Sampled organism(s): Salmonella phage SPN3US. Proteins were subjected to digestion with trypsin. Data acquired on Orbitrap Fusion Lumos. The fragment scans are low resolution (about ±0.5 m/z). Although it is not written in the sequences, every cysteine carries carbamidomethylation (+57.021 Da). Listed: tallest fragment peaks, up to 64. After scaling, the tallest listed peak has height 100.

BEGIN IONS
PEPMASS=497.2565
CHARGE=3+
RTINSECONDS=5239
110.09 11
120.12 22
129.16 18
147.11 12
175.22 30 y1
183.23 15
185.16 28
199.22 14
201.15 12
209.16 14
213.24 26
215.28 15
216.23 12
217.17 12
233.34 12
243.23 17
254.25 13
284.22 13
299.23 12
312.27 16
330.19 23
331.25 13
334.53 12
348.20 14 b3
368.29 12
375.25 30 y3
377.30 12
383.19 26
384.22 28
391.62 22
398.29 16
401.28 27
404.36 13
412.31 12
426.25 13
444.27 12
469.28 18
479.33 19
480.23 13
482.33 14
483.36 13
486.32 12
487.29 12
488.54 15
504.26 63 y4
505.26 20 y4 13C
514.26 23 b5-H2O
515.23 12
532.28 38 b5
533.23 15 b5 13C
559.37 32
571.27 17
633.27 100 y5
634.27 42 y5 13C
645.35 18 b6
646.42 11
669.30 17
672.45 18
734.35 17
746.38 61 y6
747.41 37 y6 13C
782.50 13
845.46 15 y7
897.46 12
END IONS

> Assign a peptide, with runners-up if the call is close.
MSEIAIVLEEAER, 99%

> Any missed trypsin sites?
It has none.